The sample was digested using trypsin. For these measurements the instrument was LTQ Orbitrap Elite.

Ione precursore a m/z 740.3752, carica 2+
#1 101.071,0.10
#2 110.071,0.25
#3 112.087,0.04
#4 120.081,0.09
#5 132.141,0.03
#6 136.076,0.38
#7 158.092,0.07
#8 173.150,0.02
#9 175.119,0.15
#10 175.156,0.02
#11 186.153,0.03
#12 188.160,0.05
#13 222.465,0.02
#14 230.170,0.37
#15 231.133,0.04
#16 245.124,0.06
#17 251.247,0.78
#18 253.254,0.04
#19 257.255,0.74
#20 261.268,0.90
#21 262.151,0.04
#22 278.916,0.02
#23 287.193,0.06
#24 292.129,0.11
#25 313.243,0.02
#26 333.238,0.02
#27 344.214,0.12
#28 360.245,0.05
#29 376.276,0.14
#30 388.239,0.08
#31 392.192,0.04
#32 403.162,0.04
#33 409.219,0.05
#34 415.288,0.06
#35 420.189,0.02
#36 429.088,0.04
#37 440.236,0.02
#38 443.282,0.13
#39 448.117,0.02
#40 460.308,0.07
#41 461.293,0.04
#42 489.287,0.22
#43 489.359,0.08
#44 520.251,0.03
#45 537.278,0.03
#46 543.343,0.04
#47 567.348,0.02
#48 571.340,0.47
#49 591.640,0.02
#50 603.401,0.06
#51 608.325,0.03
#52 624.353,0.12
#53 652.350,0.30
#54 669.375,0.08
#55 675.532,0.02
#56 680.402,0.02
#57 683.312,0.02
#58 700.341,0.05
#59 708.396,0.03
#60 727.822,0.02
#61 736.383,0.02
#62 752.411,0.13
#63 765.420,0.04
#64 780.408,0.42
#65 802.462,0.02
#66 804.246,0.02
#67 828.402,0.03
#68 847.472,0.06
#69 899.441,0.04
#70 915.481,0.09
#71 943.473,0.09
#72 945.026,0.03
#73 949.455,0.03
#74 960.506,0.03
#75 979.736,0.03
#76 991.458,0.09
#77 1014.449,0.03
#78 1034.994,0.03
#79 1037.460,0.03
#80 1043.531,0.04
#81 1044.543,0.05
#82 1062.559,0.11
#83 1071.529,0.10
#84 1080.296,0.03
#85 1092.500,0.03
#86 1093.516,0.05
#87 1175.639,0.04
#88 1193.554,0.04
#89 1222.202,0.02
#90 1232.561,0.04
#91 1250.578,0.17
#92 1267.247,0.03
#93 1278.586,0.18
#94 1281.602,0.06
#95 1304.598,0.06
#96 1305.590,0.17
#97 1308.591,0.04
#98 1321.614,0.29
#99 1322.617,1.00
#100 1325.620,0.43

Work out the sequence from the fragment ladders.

Precursor m/z 740.3752, charge 2+, neutral mass 1478.736 Da.

y series, C-terminal residue first, counted from water plus a proton (19.018):
y1 175.119: +156.101 = R
y2 262.151: +87.032 = S
y3 409.219: +147.068 = F
y4 537.278: +128.059 = Q
y5 700.341: +163.063 = Y
y6 828.402: +128.061 = Q
y7 991.458: +163.056 = Y
y8 1092.500: +101.042 = T
y9 1193.554: +101.054 = T
Spacing between the final y ion and MH+: 286.19 = G with the terminal +229.16

b ions, from the N-terminus, starting at a proton (1.007):
b1 287.193: +286.186 = G with the terminal +229.16
b2 388.239: +101.046 = T
b3 489.287: +101.048 = T
b4 652.350: +163.063 = Y
b5 780.408: +128.058 = Q
b6 943.473: +163.065 = Y
b7 1071.529: +128.056 = Q
MH+ less water exceeds the last b ion by 390.20, corresponding to an open gap

Calculated mass 1478.736 Da; matched peptide [+229.1629]-GTTYQYQFSR.

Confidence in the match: 99%
Annotated peaks: {"101.071": "Imm-Q", "112.087": "Imm-R-NH3", "120.081": "Imm-F", "136.076": "Imm-Y", "158.092": "y1-NH3+", "175.119": "y1+", "230.170": "whole tag", "245.124": "y2-NH3+", "262.151": "y2+", "287.193": "b1+", "360.245": "a2+", "388.239": "b2+", "392.192": "y3-NH3+", "409.219": "y3+", "420.189": "int QYQ", "461.293": "a3+", "489.287": "b3+", "520.251": "y4-NH3+", "537.278": "y4+", "624.353": "a4+", "652.350": "b4+", "683.312": "y5-NH3+", "700.341": "y5+", "752.411": "a5+", "780.408": "b5+", "828.402": "y6+", "915.481": "a6+", "943.473": "b6+", "991.458": "y7+", "1043.531": "a7+", "1044.543": "a7+ isotope", "1071.529": "b7+", "1092.500": "y8+", "1193.554": "y9+"}
Looks chimeric with: [+229.1629]-NVQHGNYLGGTDENLK[+229.1629], charge 3, m/z 739.73; its peaks: y1+ 376.276, b2+ 443.282, y2+ 489.359, b3+ 571.340, y3+ 603.401, b4+ 708.396, b5+ 765.420, y5+ 847.472, y8+ 1062.559, y9+ 1175.639